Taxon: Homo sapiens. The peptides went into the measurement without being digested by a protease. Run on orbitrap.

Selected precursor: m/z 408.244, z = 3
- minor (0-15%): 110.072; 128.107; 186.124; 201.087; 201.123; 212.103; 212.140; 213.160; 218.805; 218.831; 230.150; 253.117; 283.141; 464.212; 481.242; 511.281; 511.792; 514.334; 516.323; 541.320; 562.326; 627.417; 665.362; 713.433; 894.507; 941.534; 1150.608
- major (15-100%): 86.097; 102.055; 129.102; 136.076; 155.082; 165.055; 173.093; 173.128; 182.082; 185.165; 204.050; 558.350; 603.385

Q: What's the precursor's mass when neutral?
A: Mass (neutral) 1221.710 Da, computed as (m/z − 1.00728) × 3.

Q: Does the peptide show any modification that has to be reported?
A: No, none.

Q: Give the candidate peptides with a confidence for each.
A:
1. VTKTKAINGKY	0.99

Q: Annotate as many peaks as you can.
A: imm(L/I) at 86.097 | imm(Y) at 136.076 | a2 at 173.128 | y1 at 182.082 | b2 at 201.123 | y4-NH3 at 464.212 | y4 at 481.242 | b5 at 558.350 | y10^2+ at 562.326 | y6 at 665.362 | y8 at 894.507

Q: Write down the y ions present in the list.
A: y1, y4, y6, y8 and y10.

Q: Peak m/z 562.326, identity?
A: m/z 562.326 is due to y10^2+, that is, the last 10 residues (TKTKAINGKY), charge 2+.

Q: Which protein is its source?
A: LETM1 domain-containing protein 1 (LETMD1, Q6P1Q0), residues 61 to 71.

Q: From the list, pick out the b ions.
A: b2 and b5.